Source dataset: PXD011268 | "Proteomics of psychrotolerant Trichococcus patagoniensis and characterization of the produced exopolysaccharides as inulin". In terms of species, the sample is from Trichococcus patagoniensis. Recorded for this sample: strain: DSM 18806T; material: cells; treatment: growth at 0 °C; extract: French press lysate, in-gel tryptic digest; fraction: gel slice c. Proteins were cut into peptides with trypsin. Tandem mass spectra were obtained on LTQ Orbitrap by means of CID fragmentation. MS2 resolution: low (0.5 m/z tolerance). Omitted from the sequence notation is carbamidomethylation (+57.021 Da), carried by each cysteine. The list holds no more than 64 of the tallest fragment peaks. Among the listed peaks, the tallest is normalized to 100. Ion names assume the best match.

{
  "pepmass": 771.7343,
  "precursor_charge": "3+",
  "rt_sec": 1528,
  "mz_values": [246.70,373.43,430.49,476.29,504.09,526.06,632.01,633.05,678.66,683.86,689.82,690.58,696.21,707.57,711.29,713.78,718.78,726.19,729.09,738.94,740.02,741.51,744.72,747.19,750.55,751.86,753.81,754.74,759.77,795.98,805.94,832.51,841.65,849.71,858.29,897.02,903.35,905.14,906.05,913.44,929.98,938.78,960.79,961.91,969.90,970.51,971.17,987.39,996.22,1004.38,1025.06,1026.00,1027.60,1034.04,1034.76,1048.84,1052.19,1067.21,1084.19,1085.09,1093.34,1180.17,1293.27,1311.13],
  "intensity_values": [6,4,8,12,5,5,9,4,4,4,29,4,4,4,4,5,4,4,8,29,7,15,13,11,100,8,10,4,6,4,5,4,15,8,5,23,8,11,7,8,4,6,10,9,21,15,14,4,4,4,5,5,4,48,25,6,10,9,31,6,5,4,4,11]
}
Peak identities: y3 (373.43) | y13 2+ (741.51) | y14 2+ (805.94) | y15 2+ (841.65) | y17 2+ (969.90) | y18 2+ (1034.04) | y18 3+ (689.82) | y19 3+ (738.94) | b4 (504.09) | b16 2+ (913.44) | b17 2+ (971.17) | b18 2+ (1027.60) | b19 2+ (1084.19) | a4 (476.29)
Top hit: VM(ox)KEQAEGQATHEELKDLLK
How sure: 99%
Other possibilities: none
Modified residues: oxidation on M2; Calculated mass: 2312.1682 Da; Backbone bonds with an ion: 11 of 19; Source protein: Argininosuccinate synthase (argG, A0A2T5IMJ8); Position in protein: 400-419; Precursor neutral mass: 2312.181 Da